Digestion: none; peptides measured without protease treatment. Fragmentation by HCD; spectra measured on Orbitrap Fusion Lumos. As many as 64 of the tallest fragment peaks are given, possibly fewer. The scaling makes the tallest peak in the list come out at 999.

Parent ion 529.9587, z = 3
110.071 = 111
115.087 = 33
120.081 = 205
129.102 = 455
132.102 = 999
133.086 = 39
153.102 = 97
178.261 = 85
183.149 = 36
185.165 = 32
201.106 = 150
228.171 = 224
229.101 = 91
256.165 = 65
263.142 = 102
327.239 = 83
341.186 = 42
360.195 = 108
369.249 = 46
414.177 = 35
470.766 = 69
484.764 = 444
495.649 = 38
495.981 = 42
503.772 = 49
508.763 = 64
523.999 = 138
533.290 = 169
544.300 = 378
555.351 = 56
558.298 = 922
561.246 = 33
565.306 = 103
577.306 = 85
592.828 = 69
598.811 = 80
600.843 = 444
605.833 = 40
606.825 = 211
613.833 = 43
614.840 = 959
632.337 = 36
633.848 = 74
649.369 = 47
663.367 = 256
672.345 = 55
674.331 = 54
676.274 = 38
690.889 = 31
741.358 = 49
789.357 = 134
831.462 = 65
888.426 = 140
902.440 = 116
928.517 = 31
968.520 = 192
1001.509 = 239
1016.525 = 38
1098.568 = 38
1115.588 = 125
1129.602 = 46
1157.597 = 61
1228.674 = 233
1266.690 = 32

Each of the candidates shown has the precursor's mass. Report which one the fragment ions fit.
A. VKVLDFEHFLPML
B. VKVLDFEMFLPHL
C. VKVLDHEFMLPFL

Option A, VKVLDFEHFLPML. Matched b and y ions: 14 for A, 5 for B and 7 for C.

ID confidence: secure
Labelled peaks:
132.102	y1
614.840	b10++
558.298	b9++
484.764	b8++
663.367	b11++
1228.674	b10
228.171	b2
120.081	immonium F
968.520	b8
201.106	internal PM-CO
1115.588	b9
110.071	immonium H
360.195	y3
263.142	y2
229.101	internal PM
327.239	b3
831.462	b7
555.351	b5
605.833	b10-H2O++
1098.568	b9-NH3
414.177	internal FEH
561.246	internal FEHF